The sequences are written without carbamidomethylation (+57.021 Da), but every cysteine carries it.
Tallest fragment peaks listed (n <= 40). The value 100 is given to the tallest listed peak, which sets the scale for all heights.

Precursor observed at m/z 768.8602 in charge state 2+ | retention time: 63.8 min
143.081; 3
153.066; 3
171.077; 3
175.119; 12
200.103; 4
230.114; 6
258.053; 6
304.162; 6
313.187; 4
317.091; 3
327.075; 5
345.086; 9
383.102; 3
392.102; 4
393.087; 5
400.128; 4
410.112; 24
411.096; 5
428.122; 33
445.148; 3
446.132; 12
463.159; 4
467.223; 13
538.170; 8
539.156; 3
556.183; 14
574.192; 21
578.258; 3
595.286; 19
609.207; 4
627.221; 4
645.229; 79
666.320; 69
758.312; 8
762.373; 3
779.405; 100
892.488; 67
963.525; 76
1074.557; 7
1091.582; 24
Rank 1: CN(-nh3)STQAIIAQYER
Confidence: likely
Other candidates: n/a
Observed mass: 1535.706 Da
Ions assigned:
  779.405 y(6)
  645.229 b(6)
  963.525 y(8)
  666.320 y(5)
  892.488 y(7)
  428.122 b(4)-H2O
  1091.582 y(9)
  574.192 b(5)
  595.286 y(4)
  556.183 b(5)-H2O
  467.223 y(3)
  446.132 b(4)
  175.119 y(1)
  345.086 b(3)
  758.312 b(7)
  1074.557 y(9)-NH3
  258.053 b(2)
  304.162 y(2)
  230.114 int. TQ
  327.075 b(3)-H2O
  200.103 int. QA
  627.221 b(6)-H2O
  313.187 int. QAI
  578.258 y(4)-NH3
  762.373 y(6)-NH3
  317.091 a(3)

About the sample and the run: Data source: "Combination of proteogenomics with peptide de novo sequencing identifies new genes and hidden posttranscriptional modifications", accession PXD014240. organism=Sordaria macrospora. Conditions of this sample: strain: R19027 (wild type); genotype: wild type; genome: PRJNA391581; material: mycelium; time: 7 days; medium: BMM liquid medium; method: trypsin digestion, pH 8. Cleavage enzyme: trypsin.